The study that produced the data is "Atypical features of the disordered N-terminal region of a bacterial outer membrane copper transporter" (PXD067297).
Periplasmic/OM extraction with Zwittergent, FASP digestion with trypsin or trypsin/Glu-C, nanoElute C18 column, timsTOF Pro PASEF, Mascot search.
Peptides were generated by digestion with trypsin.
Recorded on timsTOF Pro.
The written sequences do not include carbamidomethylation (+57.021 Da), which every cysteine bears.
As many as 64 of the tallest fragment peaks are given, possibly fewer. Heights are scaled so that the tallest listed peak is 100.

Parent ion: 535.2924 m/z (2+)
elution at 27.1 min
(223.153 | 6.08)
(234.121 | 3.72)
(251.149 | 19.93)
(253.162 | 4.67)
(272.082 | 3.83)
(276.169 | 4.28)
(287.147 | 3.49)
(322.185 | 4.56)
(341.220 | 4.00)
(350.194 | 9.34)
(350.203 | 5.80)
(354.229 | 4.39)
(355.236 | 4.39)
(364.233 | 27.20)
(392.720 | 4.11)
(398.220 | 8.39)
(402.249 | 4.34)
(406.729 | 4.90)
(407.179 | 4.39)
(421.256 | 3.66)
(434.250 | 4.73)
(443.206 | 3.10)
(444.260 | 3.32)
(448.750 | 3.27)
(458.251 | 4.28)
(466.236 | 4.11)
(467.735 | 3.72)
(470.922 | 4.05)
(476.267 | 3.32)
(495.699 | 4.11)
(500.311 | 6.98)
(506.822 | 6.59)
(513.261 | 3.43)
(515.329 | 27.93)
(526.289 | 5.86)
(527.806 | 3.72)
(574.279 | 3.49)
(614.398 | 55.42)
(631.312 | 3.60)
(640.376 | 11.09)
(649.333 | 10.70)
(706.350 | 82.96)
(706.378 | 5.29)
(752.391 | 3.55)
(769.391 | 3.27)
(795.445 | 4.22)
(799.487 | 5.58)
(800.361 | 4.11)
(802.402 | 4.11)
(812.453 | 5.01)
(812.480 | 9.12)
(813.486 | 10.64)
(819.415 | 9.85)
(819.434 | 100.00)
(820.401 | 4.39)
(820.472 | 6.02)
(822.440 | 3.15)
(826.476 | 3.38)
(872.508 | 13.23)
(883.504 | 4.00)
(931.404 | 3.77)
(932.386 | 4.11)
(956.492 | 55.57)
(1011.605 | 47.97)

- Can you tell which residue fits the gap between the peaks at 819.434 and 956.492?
  The residue mass of histidine (H) is 137.059, which matches the gap of 137.058.

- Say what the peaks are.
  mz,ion
322.185,y2 +FR
649.333,y5 +PTE
706.350,y6 +G
819.434,y7 +L
956.492,y8 +H
251.149,b2 +IH
364.233,b3 +L
421.256,b4 +G
631.312,y5-H2O
802.402,y7-NH3
223.153,a2
526.289,p-H2O^2

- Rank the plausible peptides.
  IHLGPTEFR
Assignment confidence: very strong
Could also be: none in contention

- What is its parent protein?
  Phosphate regulon transcriptional regulatory protein PhoB (phoB, A0A0H3C4Z4), residues 153 to 161.